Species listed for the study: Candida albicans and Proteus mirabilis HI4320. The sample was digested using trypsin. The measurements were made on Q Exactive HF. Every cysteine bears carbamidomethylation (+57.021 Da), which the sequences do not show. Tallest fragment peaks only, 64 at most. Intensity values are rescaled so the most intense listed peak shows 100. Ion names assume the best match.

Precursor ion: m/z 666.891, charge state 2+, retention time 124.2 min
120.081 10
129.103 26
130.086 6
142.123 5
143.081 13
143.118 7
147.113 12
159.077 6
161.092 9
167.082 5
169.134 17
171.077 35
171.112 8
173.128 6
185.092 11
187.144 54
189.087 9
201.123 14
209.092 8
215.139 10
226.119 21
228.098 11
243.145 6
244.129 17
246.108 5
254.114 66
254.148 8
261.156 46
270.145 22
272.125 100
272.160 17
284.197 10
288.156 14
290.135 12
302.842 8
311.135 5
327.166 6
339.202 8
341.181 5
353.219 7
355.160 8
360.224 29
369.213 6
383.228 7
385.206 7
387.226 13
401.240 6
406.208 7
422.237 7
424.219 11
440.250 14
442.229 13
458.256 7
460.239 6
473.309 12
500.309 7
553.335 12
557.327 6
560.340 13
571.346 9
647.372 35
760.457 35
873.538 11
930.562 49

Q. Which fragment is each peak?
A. 129.103 (y1-H2O), 130.086 (y1-NH3), 143.118 (internal-IG-CO), 147.113 (y1), 161.092 (a2), 171.077 (b2-H2O), 171.112 (internal-IG), 173.128 (internal-IS-CO), 187.144 (internal-TI-CO), 189.087 (b2), 201.123 (internal-IS), 215.139 (internal-TI), 243.145 (y2-H2O), 244.129 (y2-NH3), 254.148 (internal-TIG-H2O), 261.156 (y2), 270.145 (internal-ISS-H2O), 272.125 (b3-H2O), 272.160 (internal-TIG), 284.197 (internal-IGI), 288.156 (internal-ISS), 290.135 (b3), 360.224 (y3), 385.206 (b4-H2O), 387.226 (internal-SSLV), 401.240 (internal-IISS), 442.229 (b5-H2O), 460.239 (b5), 473.309 (y4), 560.340 (y5), 647.372 (y6), 760.457 (y7), 873.538 (y8), 930.562 (y9)

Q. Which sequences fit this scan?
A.
* STTIGIISSLVNK	0.99

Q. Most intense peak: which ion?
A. At m/z 272.125 the ion is b3-H2O, which denotes the first 3 residues (STT), charge 1+ after loss of water.

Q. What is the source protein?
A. ABC transporter, ATP-binding protein (PMI0162, B4EUA0, Proteus mirabilis), residues 45 to 57.

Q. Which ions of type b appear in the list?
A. b2, b3 and b5.